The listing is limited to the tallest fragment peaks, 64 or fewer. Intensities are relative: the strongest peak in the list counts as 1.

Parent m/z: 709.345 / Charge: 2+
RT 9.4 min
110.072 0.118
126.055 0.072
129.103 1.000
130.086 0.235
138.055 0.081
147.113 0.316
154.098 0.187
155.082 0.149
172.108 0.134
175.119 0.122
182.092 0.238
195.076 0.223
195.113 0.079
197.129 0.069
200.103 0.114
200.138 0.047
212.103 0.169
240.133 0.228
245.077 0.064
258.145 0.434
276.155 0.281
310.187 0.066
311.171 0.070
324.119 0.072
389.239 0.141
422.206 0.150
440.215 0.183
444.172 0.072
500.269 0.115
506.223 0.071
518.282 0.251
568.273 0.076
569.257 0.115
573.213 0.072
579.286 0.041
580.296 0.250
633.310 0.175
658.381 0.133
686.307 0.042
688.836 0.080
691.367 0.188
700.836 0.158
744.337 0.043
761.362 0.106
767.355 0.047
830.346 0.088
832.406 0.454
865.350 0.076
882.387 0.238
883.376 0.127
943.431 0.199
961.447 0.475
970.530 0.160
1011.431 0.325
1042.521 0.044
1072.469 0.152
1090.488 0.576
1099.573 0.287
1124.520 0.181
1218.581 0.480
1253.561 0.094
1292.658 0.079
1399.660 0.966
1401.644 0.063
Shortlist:
1. QAKEEAQDEIEK, probability 99%
PTMs: none | Chemical formula: C58H96N16O25 | Calculated monoisotopic mass: 1416.6733 Da | Intensity explained: 64% | Cleavages seen: 10 of 11 | Protein: V-type proton ATPase subunit G (551961, A0A7M7R823) | Protein's organism: Apis mellifera
Fragment ions: 147.113 y1, 276.155 y2, 389.239 y3, 518.282 y4, 633.310 y5, 761.362 y6, 832.406 y7, 961.447 y8, 1090.488 y9, 1218.581 y10, 200.103 b2, 129.103 y1-H2O, 130.086 y1-NH3, 258.145 y2-H2O, 500.269 y4-H2O, 744.337 y6-NH3, 943.431 y8-H2O, 1072.469 y9-H2O, 182.092 b2-H2O, 310.187 b3-H2O, 311.171 b3-NH3, 440.215 b4-NH3, 568.273 b5-H2O, 569.257 b5-NH3, 882.387 b8-H2O, 883.376 b8-NH3, 1011.431 b9-H2O, 506.223 b9-H2O++, 1124.520 b10-H2O, 1253.561 b11-H2O, 172.108 a2, 700.836 prec-NH3++, 200.138 internal AK, 245.077 internal DE, 444.172 internal EAQD

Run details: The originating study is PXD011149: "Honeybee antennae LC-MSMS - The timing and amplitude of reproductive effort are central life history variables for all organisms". Sample from Apis mellifera. Digestion protease: trypsin. MS/MS acquired on Q Exactive.